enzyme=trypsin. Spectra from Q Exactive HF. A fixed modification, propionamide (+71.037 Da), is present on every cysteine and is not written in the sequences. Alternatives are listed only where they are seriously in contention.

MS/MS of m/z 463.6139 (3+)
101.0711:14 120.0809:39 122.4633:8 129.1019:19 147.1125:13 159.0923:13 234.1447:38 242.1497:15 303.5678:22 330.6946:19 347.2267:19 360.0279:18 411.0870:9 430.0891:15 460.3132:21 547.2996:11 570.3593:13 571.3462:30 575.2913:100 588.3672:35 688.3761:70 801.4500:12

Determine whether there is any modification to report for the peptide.
No reportable modification.

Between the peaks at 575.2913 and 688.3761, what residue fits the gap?
gap=113.0848; residue=leucine or isoleucine (L/I); residue mass=113.0841

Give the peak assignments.
147.1125 is y1 +K, 234.1447 is y2 +S, 347.2267 is y3 +I, 460.3132 is y4 +I, 588.3672 is y5 +Q, 575.2913 is b5, 688.3761 is b6 +I, 801.4500 is b7 +I, 129.1019 is y1-H2O, 570.3593 is y5-H2O, 571.3462 is y5-NH3, 547.2996 is a5, 242.1497 is int(IQ), 101.0711 is immonium Q, 120.0809 is immonium F

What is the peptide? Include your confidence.
1. FRVGDIIQIISK: 0.99

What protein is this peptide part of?
Peripheral plasma membrane protein CASK (CASK, A0AAA9TVT5), residues 634 to 645.

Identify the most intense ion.
Peak m/z 575.2913 -> b5: the first 5 residues (FRVGD), charge 1+.